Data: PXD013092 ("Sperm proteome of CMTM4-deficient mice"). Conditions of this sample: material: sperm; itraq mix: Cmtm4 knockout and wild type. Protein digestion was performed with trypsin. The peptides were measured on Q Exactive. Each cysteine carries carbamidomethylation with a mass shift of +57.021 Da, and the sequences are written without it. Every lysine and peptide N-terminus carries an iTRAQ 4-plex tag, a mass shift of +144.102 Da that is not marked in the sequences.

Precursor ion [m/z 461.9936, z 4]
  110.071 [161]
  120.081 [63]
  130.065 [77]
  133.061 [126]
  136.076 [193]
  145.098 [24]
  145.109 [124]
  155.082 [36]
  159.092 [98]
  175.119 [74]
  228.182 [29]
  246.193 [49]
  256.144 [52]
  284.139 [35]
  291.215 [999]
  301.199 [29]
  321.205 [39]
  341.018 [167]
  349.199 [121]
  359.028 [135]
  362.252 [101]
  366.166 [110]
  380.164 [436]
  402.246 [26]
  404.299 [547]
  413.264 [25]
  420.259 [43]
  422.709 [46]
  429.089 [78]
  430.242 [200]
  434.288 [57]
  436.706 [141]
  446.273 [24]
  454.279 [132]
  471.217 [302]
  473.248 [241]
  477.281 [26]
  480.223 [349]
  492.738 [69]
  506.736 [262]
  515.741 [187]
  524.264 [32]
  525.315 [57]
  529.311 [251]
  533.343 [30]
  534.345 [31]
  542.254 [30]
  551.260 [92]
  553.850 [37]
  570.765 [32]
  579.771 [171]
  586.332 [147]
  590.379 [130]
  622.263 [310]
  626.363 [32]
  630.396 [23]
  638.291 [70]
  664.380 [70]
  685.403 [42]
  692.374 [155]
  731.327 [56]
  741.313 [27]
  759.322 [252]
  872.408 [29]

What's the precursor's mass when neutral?
The neutral mass is 1843.945 Da, from (m/z − 1.00728) × 4.

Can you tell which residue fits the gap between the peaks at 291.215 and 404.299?
They sit 113.084 apart, and that matches leucine or isoleucine (L/I) (residue mass 113.084).

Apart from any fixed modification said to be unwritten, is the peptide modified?
No, nothing to report.

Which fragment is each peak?
110.071 [imm H], 145.109 [cleaved tag], 155.082 [GP internal], 159.092 [imm W], 256.144 [PW-CO internal], 284.139 [PW internal], 291.215 [y1], 380.164 [b5(2+)], 404.299 [y2], 436.706 [b6(2+)], 471.217 [b7-H2O(2+)], 480.223 [b7(2+)], 506.736 [b8-H2O(2+)], 515.741 [b8(2+)], 542.254 [b9-H2O(2+)], 551.260 [b9(2+)], 570.765 [b10-H2O(2+)], 579.771 [b10(2+)], 590.379 [y3], 622.263 [b4], 731.327 [a5], 741.313 [b5-H2O], 759.322 [b5], 872.408 [b6]

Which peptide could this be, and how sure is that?
CTTDHISAAGPWLK - high, 99%